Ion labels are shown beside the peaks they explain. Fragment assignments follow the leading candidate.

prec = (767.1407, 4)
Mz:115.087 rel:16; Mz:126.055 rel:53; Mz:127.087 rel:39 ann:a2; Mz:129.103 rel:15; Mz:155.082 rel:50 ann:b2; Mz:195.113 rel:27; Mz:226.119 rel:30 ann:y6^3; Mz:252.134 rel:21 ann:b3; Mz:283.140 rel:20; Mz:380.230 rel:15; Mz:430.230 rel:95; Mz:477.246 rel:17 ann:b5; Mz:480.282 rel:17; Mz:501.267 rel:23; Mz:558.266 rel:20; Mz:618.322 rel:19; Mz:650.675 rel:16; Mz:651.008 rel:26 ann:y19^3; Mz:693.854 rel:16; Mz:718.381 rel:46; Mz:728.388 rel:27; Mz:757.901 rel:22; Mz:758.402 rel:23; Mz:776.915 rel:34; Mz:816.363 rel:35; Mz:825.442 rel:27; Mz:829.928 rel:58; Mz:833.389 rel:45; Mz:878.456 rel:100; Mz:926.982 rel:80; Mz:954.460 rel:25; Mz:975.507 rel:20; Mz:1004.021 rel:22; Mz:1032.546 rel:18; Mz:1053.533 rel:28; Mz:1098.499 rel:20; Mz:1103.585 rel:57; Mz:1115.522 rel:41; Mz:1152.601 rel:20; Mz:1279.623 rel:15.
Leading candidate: GPPPQGGNKPQGPPPPGKPQGPPPQGDNKSR
Match probability: 45%
Measured neutral mass: 3064.534 Da

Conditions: The sample was obtained from Homo sapiens. The sample: material: stimulated saliva; extract: LysC and trypsin digest; method: nano-LC C18 reversed phase, Q Exactive HF, top12 DDA HCD. Fragmentation: HCD.